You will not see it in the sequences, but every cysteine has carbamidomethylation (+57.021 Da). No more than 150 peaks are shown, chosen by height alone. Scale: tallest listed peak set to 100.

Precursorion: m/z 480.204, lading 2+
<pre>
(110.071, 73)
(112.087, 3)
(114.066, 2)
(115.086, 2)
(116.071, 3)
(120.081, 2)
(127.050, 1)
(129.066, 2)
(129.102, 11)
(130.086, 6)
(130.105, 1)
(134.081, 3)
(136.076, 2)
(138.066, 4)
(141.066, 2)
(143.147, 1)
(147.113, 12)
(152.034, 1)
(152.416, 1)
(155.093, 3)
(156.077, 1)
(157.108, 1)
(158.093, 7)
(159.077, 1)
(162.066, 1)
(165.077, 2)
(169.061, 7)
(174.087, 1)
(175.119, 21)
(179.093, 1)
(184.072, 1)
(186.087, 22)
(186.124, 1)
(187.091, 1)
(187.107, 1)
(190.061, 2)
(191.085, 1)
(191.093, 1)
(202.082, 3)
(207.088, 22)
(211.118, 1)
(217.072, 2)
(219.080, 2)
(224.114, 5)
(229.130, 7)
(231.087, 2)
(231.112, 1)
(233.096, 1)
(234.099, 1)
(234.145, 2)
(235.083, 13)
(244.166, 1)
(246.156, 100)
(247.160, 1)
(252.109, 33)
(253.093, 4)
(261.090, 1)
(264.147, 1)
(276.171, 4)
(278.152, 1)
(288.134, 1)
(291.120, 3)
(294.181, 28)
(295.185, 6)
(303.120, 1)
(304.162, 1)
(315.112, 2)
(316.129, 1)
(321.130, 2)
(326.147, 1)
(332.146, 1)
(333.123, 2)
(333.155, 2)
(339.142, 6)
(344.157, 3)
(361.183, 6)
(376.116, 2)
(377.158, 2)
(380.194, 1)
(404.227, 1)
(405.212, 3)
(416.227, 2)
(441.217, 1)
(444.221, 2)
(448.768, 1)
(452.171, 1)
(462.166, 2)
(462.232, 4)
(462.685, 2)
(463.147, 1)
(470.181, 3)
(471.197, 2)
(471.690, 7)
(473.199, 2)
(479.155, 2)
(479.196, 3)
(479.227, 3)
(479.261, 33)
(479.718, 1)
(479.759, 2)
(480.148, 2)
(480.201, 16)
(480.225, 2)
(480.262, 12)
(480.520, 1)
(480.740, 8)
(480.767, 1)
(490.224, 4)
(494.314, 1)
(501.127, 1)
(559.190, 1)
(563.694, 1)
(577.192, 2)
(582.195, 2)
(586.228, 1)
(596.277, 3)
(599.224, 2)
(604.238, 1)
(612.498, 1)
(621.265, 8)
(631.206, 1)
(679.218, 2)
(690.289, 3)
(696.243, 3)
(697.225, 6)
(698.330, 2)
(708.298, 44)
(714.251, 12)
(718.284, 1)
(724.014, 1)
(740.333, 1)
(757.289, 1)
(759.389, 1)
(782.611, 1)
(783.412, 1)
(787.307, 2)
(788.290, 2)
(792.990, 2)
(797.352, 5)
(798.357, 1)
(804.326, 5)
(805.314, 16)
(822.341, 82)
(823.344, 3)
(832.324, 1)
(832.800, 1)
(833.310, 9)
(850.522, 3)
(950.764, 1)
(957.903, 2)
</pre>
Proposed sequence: HNSMEDAR
Assignment confidence: 99%
Alternatives: n/a
Chemical formula: C36H58N14O15S
Theoretical neutral mass: 958.3927 Da
Explained intensity: 61%
Cleavages seen: 7 of 7
Organism: Homo sapiens
Observed mass: 958.393 Da
Peak assignments: imm(H) = 110.071, imm(R-NH3) = 112.087, y1-H2O = 157.108, y1-NH3 = 158.093, internal-NS-CO = 174.087, y1 = 175.119, internal-NS-H2O = 184.072, internal-SM-CO = 191.085, internal-NS = 202.082, internal-SM = 219.080, a2 = 224.114, y2-NH3 = 229.130, internal-ME-CO = 233.096, b2-H2O = 234.099, b2-NH3 = 235.083, y2 = 246.156, y2 isotope = 247.160, b2 = 252.109, internal-ME = 261.090, internal-NSM-H2O = 315.112, b3-H2O = 321.130, internal-NSM = 333.123, b3 = 339.142, y3-NH3 = 344.157, y3 = 361.183, internal-MED = 376.116, b4-H2O = 452.171, internal-NSME = 462.166, internal-SMED = 463.147, b4 = 470.181, parent-H2O++ = 471.197, parent-NH3++ = 471.690, y4-NH3 = 473.199, parent++ = 480.201, y4 = 490.224, b5-NH3 = 582.195, b5 = 599.224, y5-NH3 = 604.238, y5 = 621.265, y6-H2O = 690.289, b6-H2O = 696.243, b6-NH3 = 697.225, y6 = 708.298, b6 = 714.251, y7-H2O = 804.326, y7-NH3 = 805.314, y7 = 822.341, y7 isotope = 823.344

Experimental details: Derived from Homo sapiens. Recorded for this sample: clinical group: histologically normal; time: adult; material: ovary; extract: SDS-PAGE gel protein fractionation; method: gel fractionation, LTQ Orbitrap Elite; fraction: 06. For digestion, trypsin was used. Fragmented using HCD.